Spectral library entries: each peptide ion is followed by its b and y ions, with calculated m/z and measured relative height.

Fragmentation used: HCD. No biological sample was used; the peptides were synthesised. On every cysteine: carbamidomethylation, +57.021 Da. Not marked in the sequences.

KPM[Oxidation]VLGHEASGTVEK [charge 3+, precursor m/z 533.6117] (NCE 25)
147.113	24	y1+
276.155	10	y2+
390.215	67	b7++
454.737	100	b8++
479.235	14	y9++
490.255	43	b9++
507.746	5	y10++
533.293	43	y5+
562.282	5	b11++
564.288	5	y11++
612.806	24	b12++
613.822	5	y12++
620.325	38	y6+
642.364	24	b6+
662.340	14	b13++
687.340	10	y13++
691.362	76	y7+
726.861	48	b14++
735.867	71	y14++
779.423	10	b7+
820.405	48	y8+

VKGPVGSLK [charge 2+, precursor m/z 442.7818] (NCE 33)
147.113	7	y1+
228.171	6	b2+
260.197	3	y2+
285.192	2	b3+
300.689	2	y6++
347.229	4	y3+
393.248	26	y8++
404.250	14	y4+
503.319	2	y5+
600.372	12	y6+
657.393	100	y7+
785.488	9	y8+

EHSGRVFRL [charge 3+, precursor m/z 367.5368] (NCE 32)
132.102	3	y1+
267.109	10	b2+
284.135	4	b5++
288.203	2	y2+
374.235	19	y6++
417.751	100	y7++
435.271	14	y3+
485.254	2	b8++
486.280	11	y8++
534.340	14	y4+